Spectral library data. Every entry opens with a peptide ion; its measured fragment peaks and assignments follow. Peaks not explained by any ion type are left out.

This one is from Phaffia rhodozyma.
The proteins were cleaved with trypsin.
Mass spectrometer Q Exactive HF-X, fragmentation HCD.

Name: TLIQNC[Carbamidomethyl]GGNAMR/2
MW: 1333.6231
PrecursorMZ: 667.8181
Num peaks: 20
115.050 7 int(GG)
175.119 36 y1
186.087 7 int(NA)
187.144 93 a2
215.114 8 int(QN-CO)
215.139 100 b2
242.149 25 int(IQ)
243.109 8 int(QN)
306.159 8 y2
328.223 12 b3
377.196 8 y3
491.237 7 y4
548.261 11 y5
605.282 40 y6
765.312 39 y7
862.332 7 y8-NH3
879.355 92 y8
990.389 30 y9-NH3
1007.414 76 y9
1120.498 34 y10
Chance of being right: 99%

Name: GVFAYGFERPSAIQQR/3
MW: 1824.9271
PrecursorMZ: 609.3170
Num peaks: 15
120.081 100 imm. F
129.102 44 a2
136.076 21 imm. Y
157.097 19 b2
175.119 18 y1
304.165 27 b3
375.202 9 b4
478.275 10 y8^2
542.797 7 y9^2
616.331 9 y10^2
644.841 83 y11^2
726.373 91 y12^2
761.891 61 y13^2
799.444 17 y7
835.424 61 y14^2
Chance of being right: 99%

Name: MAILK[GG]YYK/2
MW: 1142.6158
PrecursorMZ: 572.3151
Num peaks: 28
129.102 19 y1-H2O
130.086 15 y1-NH3
136.076 9 imm. Y
147.113 27 y1
157.133 8 int(AI-CO)
175.090 85 a2
185.128 6 int(AI)
199.180 21 int(IL-CO)
203.085 100 b2
227.175 8 int(IL)
310.176 18 y2
316.168 35 b3
356.229 8 int(LK[GG])
378.213 4 int(K[GG]Y-CO)
406.208 13 int(K[GG]Y)
414.733 4 y5^2
469.313 9 int(ILK[GG])
471.273 5 y6^2
473.239 40 y3
519.292 13 int(LK[GG]Y)
540.350 4 int(AILK[GG])
569.270 15 int(K[GG]YY)
632.377 7 int(ILK[GG]Y)
682.357 7 int(LK[GG]YY)
715.377 64 y4
828.461 85 y5
941.545 55 y6
1012.582 40 y7
Chance of being right: 99%